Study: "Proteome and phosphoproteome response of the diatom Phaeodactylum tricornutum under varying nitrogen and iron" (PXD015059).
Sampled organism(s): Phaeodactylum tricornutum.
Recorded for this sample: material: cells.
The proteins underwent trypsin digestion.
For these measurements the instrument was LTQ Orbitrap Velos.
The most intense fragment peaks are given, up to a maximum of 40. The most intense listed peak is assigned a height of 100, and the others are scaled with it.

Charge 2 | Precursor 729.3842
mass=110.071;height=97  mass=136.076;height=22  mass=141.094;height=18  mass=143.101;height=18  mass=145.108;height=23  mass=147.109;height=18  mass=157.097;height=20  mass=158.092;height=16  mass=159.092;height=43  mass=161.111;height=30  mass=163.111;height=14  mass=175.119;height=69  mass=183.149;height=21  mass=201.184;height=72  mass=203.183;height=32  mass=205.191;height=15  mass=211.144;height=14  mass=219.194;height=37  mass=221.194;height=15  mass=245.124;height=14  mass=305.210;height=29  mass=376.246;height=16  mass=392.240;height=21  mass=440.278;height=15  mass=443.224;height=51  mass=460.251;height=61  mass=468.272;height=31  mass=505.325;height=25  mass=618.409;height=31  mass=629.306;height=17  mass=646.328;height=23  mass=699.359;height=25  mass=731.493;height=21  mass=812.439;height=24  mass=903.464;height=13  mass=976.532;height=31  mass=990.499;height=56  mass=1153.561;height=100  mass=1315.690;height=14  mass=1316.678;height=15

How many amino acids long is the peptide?
Length: 10 residues.

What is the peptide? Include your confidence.
[+304.2054]-YSSGLWPTSR
Reliability: secure

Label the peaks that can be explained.
175.119 [y1], 460.251 [y4], 990.499 [y9], 443.224 [y4-NH3], 159.092 [immonium W], 468.272 [b1], 305.210 [whole tag], 699.359 [b4], 812.439 [b5], 646.328 [y5], 136.076 [immonium Y], 629.306 [y5-NH3], 158.092 [y1-NH3], 440.278 [a1], 245.124 [y2-NH3], 903.464 [y8]